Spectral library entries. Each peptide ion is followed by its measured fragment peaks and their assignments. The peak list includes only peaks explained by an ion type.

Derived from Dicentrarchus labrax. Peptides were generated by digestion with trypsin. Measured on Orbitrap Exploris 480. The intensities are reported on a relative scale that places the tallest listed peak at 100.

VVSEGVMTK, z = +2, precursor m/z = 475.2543
129.10	36.4 [y1-H2O]
130.09	8.3 [y1-NH3]
147.11	19.6 [y1]
171.15	100.0 [a2]
189.09	9.8 [int(SE-CO)]
199.14	23.2 [b2]
217.08	14.8 [int(SE)]
248.16	20.3 [y2]
373.17	10.0 [int(VSEG)]
379.20	16.9 [y3]
535.29	14.2 [y5]
664.33	7.8 [y6]
751.37	88.2 [y7]
850.43	15.9 [y8]
Assignment confidence: 0.99

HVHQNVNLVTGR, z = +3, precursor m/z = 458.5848
175.12	25.9 [y1]
237.14	12.4 [b2]
251.63	32.1 [b4^2]
308.65	100.0 [b5^2]
333.19	56.2 [y3]
356.19	47.1 [b3-H2O]
358.18	29.4 [b6^2]
374.19	14.1 [b3]
406.69	17.2 [b7-NH3^2]
415.20	36.9 [b7^2]
432.26	59.5 [y4]
616.30	20.6 [b5]
659.38	72.0 [y6]
Assignment confidence: 0.99

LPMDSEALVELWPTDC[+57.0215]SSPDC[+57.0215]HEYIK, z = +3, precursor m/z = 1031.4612
129.10	9.1 [y1-H2O]
130.09	6.6 [y1-NH3]
136.08	7.5 [Imm-Y]
147.11	14.2 [y1]
159.09	100.0 [Imm-W]
183.15	8.6 [a2]
211.14	8.7 [b2]
260.20	7.1 [y2]
314.13	8.7 [int(PTD)]
344.13	11.3 [int(PMD)]
423.26	6.6 [y3]
457.21	6.6 [b4]
531.24	6.6 [y8^2]
560.20	6.6 [int(PMDSE)]
631.24	13.9 [int(PMDSEA)]
744.32	29.7 [b7]
849.39	12.2 [y6]
854.85	56.6 [y14^2]
857.41	25.2 [b8]
947.89	14.5 [y15^2]
956.48	18.1 [b9]
1061.47	29.4 [y8]
1085.52	47.6 [b10]
1148.51	12.3 [y9]
1198.60	17.6 [b11]
1235.54	12.2 [y10]
1395.58	12.8 [y11]
1510.60	9.5 [y12]
1611.63	8.5 [y13]
1708.70	59.0 [y14]
Assignment confidence: 0.98